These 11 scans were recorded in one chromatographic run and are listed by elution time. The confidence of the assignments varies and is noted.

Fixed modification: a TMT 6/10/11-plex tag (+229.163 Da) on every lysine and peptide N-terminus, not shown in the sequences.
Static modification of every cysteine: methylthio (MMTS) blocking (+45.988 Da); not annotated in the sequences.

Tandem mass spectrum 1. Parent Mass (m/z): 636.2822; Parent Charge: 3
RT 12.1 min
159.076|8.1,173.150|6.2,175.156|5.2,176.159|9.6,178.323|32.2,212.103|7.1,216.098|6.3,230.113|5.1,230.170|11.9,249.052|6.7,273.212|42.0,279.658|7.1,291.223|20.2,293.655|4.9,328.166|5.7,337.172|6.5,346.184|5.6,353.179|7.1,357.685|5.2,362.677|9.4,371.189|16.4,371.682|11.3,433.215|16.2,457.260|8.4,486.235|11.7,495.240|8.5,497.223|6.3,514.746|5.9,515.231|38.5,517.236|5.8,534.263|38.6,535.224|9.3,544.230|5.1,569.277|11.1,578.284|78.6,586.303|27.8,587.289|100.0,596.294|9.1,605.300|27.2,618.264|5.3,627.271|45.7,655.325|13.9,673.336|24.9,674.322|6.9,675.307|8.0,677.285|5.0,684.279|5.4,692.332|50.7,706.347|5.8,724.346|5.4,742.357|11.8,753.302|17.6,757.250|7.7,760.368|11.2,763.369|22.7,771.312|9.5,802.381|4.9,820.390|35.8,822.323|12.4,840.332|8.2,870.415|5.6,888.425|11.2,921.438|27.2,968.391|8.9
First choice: T(ph)GSESSQTGASATSGRN (uncertain, 55%); else TGS(ph)ESSQTGASATSGRN (uncertain, 40%)
What each peak is (first sequence):
346.184 y3
433.215 y4
534.263 y5
605.300 y6
692.332 y7
763.369 y8
820.390 y9
921.438 y10
684.279 b4
771.312 b5
517.236 y5-17
587.289 y6-18
674.322 y7-18
675.307 y7-17
802.381 y9-18
457.260 b3-98
586.303 b4-98
673.336 b5-98
753.302 b5-18
760.368 b6-98
840.332 b6-18
888.425 b7-98
968.391 b7-18
159.076 int. TG
212.103 int. QT-18
216.098 int. SQ
230.113 int. QT
230.170 cleaved tag

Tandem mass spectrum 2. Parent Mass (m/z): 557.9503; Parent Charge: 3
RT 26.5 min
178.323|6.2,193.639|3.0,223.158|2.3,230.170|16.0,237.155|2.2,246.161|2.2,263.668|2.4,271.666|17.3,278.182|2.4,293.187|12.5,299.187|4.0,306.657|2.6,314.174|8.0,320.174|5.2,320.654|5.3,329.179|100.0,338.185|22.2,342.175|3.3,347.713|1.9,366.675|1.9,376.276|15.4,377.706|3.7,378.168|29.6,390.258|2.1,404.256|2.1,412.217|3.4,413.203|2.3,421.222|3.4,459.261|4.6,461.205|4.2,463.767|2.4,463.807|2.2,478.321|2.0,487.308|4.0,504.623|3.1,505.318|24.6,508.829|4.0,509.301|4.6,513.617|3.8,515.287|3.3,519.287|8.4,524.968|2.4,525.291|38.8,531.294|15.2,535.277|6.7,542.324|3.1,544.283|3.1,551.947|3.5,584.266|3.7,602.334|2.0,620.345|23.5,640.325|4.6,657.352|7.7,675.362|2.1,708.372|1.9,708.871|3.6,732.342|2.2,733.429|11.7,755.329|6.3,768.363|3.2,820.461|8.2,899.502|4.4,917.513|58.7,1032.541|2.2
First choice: RSSDPS(ph)LN(deam)EK (favoured, 65%)
What each peak is:
376.276 y1
505.318 y2
620.345 y3
733.429 y4
193.639 b1^2
237.155 b2^2
675.362 b4
338.185 b4^2
584.266 b8^2
487.308 y2-18
602.334 y3-18
899.502 y6-98
542.324 b3-18
271.666 b3-18^2
657.352 b4-18
329.179 b4-18^2
377.706 b5-18^2
421.222 b6-98^2
461.205 b6-18^2
535.277 b8-98^2
525.291 p-98^3
551.947 p-18^3
230.170 cleaved tag

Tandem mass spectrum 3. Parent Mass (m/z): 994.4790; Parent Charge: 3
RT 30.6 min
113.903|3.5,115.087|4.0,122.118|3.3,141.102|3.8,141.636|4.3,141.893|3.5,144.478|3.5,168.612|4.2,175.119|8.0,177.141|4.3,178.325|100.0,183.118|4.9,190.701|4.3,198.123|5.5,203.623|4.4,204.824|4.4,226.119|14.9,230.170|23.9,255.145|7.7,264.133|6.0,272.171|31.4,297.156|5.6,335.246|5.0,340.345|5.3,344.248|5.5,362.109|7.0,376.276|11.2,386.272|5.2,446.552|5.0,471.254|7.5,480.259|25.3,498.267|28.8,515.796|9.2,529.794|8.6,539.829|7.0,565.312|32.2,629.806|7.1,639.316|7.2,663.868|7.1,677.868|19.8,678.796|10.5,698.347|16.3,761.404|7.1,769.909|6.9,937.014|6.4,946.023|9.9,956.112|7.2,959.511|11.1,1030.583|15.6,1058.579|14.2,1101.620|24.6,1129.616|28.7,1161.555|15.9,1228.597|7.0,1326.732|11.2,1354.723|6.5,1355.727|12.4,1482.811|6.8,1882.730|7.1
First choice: RSPASSGSVAPQPSS(ph)PPSPAQAEPEPR picked at isotope +1 (uncertain, 40%); else RSPASSGSVAPQPSSPPS(ph)PAQAEPEPR picked at isotope +1 (outside chance, 30%); else RSPASSGSVAPQPSS(ph)PPSPAQ(deam)AEPEPR (outside chance, 15%)
What each peak is (first sequence):
175.119 y1
272.171 y2
498.267 y4
698.347 y6
386.272 b1
959.511 b8
480.259 b8^2
1058.579 b9
529.794 b9^2
1129.616 b10
565.312 b10^2
1354.723 b12
677.868 b12^2
769.909 b14^2
255.145 y2-17
1161.555 y11-17
629.806 y12-17^2
471.254 b8-18^2
1030.583 a9
1101.620 a10
1326.732 a12
198.123 int. PQ-28
226.119 int. PQ
297.156 int. APQ
362.109 int. S(ph)PP
230.170 cleaved tag
1355.727 b12+i

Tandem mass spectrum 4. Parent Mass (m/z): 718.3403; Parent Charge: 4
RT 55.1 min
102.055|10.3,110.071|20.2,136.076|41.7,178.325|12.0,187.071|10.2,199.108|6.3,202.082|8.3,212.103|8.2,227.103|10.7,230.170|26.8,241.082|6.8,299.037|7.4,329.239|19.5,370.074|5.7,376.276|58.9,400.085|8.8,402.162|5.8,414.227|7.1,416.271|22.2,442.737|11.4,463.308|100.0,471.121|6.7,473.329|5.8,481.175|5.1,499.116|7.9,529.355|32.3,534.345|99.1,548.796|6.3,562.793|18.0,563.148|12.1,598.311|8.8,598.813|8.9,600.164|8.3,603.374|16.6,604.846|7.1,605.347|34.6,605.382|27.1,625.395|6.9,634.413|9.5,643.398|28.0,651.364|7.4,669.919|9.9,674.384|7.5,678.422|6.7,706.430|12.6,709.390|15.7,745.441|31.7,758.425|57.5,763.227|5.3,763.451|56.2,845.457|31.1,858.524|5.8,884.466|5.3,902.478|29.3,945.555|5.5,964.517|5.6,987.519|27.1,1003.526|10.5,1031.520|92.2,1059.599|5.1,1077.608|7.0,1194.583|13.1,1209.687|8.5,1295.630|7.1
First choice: VSINDSGEYTCM(ox)AENSIGTAASK picked at isotope +2 (probable, 90%); else VSINDSGEYTCM(ox)AEN(deam)SIGTAASK picked at isotope +1 (outside chance, 10%)
What each peak is (first sequence):
376.276 y1
463.308 y2
534.345 y3
605.382 y4
706.430 y5
763.451 y6
1077.608 y9
329.239 b1
416.271 b2
529.355 b3
643.398 b4
758.425 b5
845.457 b6
902.478 b7
1031.520 b8
1194.583 b9
1295.630 b10
745.441 y6-18
858.524 y7-18
945.555 y8-18
1059.599 y9-18
884.466 b7-18
1003.526 a8
187.071 int. GE
202.082 int. NS
402.162 int. AENS
102.055 imm. E
136.076 imm. Y
230.170 cleaved tag

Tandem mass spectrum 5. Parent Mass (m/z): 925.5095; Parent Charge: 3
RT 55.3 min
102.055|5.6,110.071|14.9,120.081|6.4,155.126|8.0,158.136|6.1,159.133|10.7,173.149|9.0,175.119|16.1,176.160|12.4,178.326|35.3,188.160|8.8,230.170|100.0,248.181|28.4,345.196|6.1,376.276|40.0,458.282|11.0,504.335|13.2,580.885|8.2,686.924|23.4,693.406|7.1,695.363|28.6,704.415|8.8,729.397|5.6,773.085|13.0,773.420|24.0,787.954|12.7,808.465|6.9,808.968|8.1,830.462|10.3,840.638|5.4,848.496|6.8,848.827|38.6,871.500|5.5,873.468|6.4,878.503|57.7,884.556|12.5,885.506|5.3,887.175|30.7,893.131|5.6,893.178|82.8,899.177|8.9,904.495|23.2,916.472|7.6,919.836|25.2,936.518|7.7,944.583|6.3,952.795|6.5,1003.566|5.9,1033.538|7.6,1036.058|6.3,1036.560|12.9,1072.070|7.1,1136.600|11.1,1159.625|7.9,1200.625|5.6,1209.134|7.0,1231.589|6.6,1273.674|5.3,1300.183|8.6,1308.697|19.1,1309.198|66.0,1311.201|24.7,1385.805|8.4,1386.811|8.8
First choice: LDKENVLDRAEQ(deam)AEAEQK (probable, 90%)
What each peak is:
376.276 y1
504.335 y2
704.415 y4
904.495 y6
1033.538 y7
695.363 y10^2
773.085 y16^3
458.282 b2
944.583 b4
1385.805 b8
693.406 b8^2
871.500 b11^2
1036.058 b14^2
919.836 p-17^3
102.055 imm. E
230.170 cleaved tag
773.420 y16^3+i
1036.560 b14^2+i
1386.811 b8+i

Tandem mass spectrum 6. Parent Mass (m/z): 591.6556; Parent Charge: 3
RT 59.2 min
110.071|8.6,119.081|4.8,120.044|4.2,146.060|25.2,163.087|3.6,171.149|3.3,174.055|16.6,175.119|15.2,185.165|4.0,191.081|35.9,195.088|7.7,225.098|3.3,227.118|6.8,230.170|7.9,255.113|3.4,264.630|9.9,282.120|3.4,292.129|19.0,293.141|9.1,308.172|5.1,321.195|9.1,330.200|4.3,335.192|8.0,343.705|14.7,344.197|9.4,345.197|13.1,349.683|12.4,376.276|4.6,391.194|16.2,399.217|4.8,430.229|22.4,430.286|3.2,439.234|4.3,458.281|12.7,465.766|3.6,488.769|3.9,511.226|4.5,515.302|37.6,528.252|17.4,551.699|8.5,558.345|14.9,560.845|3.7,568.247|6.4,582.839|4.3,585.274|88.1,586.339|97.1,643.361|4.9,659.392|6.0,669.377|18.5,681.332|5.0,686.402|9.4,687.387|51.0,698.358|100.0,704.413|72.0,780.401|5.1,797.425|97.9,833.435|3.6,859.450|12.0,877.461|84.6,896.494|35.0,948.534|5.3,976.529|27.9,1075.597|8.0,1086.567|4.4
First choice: DLGATW(kyn)VVLGHSER (probable, 90%)
What each peak is:
175.119 y1
391.194 y3
528.252 y4
264.630 y4^2
585.274 y5
293.141 y5^2
698.358 y6
349.683 y6^2
797.425 y7
399.217 y7^2
896.494 y8
1086.567 y9
345.197 b1
458.281 b2
515.302 b3
586.339 b4
687.387 b5
877.461 b6
976.529 b7
1075.597 b8
511.226 y4-17
568.247 y5-17
681.332 y6-17
780.401 y7-17
669.377 b5-18
859.450 b6-18
430.286 a2
558.345 a4
659.392 a5
948.534 a7
195.088 int. GH
225.098 int. HS
282.120 int. GHS
292.129 int. TW(kyn)
308.172 int. LGH
110.071 imm. H
230.170 cleaved tag

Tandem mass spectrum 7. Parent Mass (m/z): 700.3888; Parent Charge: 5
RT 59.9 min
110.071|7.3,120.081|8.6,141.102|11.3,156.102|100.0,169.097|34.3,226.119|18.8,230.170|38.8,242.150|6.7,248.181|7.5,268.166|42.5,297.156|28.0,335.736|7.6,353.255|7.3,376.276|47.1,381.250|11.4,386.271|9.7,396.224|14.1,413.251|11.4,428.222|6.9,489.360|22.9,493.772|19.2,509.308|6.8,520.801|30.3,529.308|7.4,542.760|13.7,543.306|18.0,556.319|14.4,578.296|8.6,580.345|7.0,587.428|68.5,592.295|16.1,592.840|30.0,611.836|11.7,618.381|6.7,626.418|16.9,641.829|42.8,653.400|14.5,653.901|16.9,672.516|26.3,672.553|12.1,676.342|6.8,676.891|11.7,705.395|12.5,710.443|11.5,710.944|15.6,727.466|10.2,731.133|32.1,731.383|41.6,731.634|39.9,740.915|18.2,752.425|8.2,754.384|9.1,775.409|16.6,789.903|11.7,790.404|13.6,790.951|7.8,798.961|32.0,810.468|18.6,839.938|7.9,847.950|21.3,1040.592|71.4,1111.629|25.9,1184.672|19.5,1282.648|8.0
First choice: PAS(ph)EPHVVPQAVKPAVIQAPSETHIK (probable, 90%)
What each peak is:
376.276 y1
489.360 y2
626.418 y3
727.466 y4
1040.592 y7
520.801 y7^2
1111.629 y8
556.319 y8^2
676.891 y10^2
810.468 y13^2
710.443 y4-17
611.836 y9-17^2
268.166 int. PAV
297.156 int. PQA
381.250 int. PAVI
396.224 int. VPQA
509.308 int. PAVIQ
580.345 int. PAVIQA
110.071 imm. H
230.170 cleaved tag

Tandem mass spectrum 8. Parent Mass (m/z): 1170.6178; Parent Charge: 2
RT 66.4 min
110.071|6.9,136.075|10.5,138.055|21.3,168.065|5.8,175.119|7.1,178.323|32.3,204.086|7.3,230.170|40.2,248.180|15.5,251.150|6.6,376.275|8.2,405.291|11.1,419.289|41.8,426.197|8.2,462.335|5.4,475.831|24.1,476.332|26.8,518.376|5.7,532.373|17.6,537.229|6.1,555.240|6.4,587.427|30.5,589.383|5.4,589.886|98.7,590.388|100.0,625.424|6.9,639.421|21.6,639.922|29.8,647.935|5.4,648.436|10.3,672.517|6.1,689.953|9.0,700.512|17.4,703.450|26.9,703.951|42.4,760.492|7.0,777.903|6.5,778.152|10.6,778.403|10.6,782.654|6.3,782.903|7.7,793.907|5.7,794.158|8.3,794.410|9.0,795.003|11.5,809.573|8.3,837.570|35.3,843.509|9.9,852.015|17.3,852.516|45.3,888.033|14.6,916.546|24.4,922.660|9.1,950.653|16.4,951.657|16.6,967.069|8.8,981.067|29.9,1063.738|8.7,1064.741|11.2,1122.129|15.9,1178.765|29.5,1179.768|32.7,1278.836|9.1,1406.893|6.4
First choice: KLHIIDVQLS(ph)DAGEYT (secure, 98%)
What each peak is:
587.427 b1
700.512 b2
837.570 b3
950.653 b4
1063.738 b5
1178.765 b6
703.450 b8^2
852.015 b11-98^2
672.517 a2
809.573 a3
922.660 a4
110.071 imm. H
136.075 imm. Y
230.170 cleaved tag
703.951 b8^2+i
951.657 b4+i
1064.741 b5+i
1179.768 b6+i

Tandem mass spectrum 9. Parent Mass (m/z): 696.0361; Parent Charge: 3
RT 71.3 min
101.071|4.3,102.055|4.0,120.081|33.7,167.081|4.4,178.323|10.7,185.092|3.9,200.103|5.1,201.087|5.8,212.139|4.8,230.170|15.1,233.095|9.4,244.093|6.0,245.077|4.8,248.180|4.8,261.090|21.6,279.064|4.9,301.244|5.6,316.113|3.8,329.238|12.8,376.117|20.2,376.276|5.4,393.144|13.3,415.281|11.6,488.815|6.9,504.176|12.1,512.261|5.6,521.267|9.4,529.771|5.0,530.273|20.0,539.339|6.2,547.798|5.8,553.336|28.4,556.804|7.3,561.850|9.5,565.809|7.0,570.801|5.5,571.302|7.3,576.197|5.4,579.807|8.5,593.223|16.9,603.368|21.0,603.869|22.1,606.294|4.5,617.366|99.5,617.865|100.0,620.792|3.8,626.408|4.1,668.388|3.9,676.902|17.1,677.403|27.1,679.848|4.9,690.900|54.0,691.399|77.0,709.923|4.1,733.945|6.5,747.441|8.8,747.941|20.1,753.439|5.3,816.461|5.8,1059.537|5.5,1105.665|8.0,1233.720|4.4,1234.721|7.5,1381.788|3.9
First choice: KIEFEQFLPMM(ox)QA (uncertain, 55%); else KIEFEQFLPM(ox)MQA (outside chance, 35%)
What each peak is (first sequence):
415.281 b3^2
488.815 b4^2
1105.665 b5
553.336 b5^2
1233.720 b6
617.366 b6^2
690.900 b7^2
747.441 b8^2
200.103 y2-18
201.087 y2-17
101.071 imm. Q
102.055 imm. E
120.081 imm. F
230.170 cleaved tag
617.865 b6^2+i
691.399 b7^2+i

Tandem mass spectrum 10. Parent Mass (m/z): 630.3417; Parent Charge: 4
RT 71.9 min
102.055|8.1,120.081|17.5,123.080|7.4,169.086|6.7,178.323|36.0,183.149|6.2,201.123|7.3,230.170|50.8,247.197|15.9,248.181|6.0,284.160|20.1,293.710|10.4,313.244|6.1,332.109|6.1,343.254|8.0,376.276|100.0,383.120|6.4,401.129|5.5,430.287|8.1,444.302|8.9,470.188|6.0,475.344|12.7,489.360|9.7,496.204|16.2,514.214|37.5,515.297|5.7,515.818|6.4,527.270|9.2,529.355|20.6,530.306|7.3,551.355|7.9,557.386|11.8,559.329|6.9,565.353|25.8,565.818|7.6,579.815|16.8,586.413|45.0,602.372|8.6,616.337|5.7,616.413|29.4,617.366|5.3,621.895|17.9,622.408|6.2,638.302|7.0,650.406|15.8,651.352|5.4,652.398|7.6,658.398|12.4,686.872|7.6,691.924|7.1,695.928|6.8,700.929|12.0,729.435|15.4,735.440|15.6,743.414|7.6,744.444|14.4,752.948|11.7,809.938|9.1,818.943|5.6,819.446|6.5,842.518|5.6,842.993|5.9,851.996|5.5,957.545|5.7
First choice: LKDTGGVLGTSCILECK picked at isotope +2 (secure, 99%)
What each peak is:
376.276 y1
343.254 b1
515.818 b6^2
565.353 b7^2
621.895 b8^2
650.406 b9^2
700.929 b10^2
744.444 b11^2
818.943 b12^2
691.924 b10-18^2
735.440 b11-18^2
809.938 b12-18^2
102.055 imm. E
230.170 cleaved tag
819.446 b12^2+i

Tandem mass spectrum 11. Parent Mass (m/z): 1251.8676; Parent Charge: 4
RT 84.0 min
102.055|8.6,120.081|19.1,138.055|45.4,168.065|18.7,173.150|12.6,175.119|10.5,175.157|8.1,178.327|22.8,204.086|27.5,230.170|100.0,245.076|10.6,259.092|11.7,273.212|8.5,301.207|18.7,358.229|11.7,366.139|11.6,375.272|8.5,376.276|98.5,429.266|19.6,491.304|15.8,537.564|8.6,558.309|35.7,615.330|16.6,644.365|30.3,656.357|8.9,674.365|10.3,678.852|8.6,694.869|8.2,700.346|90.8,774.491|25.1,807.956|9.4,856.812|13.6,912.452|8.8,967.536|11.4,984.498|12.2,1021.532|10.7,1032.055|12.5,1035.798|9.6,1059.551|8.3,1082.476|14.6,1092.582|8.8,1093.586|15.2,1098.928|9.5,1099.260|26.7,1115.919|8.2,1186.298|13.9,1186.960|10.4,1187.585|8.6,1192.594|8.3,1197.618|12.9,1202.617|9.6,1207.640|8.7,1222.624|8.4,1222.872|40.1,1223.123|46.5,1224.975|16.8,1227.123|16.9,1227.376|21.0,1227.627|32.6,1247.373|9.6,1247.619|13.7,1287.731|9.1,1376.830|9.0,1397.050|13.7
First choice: AGAEGS(ph)SNVFSMFDQTQIQEFKEAFTVIDQNRDGIIDK picked at isotope +1 (outside chance, 30%); else AGAEGSS(ph)NVFSMFDQTQIQEFKEAFTVIDQNRDGIIDK picked at isotope +1 (outside chance, 30%); else AGAEGS(ph)SNVFSMFDQ(deam)TQIQEFKEAFTVIDQNRDGIIDK (outside chance, 10%); else AGAEGS(ph)SNVFSMFDQTQIQ(deam)EFKEAFTVIDQNRDGIIDK (outside chance, 10%)
What each peak is (first sequence):
376.276 y1
491.304 y2
774.491 y5
1287.731 y9
644.365 y9^2
807.956 y12^2
967.536 y15^2
1032.055 y16^2
1098.928 y24^3
1186.298 y26^3
301.207 b1
358.229 b2
429.266 b3
558.309 b4
615.330 b5
1082.476 b9
984.498 b9-98
273.212 a1
1227.123 p-98^4
1247.373 p-17^4
102.055 imm. E
120.081 imm. F
230.170 cleaved tag
1099.260 y24^3+i
1227.376 p-98^4+i
1227.627 p-98^4+2i
1247.619 p-17^4+i

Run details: Organism of origin: Mus musculus. Experimental condition: strain: C57BL/6J; material: quadriceps muscle; extract: TiO2 phosphopeptide enrichment (acetyl-lysine flow-through); sex: male; mixed groups: young, aged, aged + Corylin, pooled reference. Proteolytic enzyme: trypsin. What were the spectra measured on? Orbitrap Fusion Lumos.